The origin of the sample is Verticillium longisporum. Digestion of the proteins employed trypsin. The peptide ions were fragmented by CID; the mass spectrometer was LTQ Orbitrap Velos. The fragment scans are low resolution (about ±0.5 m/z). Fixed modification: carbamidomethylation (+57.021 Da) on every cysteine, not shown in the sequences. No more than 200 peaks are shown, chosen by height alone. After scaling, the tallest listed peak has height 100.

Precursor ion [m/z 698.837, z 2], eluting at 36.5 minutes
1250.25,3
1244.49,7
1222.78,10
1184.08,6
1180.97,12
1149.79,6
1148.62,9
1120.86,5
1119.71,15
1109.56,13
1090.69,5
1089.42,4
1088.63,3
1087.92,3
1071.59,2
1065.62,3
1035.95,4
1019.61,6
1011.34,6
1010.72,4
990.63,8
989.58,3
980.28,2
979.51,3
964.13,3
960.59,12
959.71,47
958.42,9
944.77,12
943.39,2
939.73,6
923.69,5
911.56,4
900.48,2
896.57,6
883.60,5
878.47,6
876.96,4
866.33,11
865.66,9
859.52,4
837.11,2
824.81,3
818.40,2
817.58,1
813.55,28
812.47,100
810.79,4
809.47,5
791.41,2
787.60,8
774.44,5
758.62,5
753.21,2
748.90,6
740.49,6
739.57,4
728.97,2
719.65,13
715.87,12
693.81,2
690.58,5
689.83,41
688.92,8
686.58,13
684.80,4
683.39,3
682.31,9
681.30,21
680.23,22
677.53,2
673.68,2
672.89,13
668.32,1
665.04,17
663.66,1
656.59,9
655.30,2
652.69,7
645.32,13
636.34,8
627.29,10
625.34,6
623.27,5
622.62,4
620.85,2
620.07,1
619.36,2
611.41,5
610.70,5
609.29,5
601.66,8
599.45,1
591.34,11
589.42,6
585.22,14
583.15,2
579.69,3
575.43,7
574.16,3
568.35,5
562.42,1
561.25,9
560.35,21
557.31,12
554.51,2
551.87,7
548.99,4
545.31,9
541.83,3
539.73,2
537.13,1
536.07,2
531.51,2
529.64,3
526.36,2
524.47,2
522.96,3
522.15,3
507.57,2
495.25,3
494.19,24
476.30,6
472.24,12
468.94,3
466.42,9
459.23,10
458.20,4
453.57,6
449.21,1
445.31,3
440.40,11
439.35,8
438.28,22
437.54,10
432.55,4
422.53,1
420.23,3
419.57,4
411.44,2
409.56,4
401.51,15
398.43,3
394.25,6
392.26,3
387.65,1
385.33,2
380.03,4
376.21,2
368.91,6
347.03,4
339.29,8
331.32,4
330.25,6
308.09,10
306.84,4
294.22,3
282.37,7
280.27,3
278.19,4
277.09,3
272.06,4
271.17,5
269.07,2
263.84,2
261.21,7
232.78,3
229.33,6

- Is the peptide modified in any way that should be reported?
  No, nothing to report.

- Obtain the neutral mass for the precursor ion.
  It comes to 1395.659 Da, via (m/z − 1.00728) × 2.

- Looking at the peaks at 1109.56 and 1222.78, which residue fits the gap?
  Peak-to-peak difference 113.22; matches leucine or isoleucine (L/I), residue mass 113.08.

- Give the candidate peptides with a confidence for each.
  YNCFPNEAIIR (confidence 99%)

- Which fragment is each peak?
  y_7: 812.47
y_8: 959.71
prec-H2O++: 689.83
y_7 13C: 813.55
b_3: 438.28
y_9++: 560.35
y_3: 401.51
y_9: 1119.71
b_4: 585.22
b_9: 1109.56
y_8 13C: 960.59
y_4: 472.24
a_4: 557.31
b_10: 1222.78
y_5: 601.66
b_3 13C: 439.35
b_2-NH3: 261.21
y_9 13C: 1120.86
b_4-NH3: 568.35
b_2: 278.19
b_8-NH3: 979.51
b_3-H2O: 420.23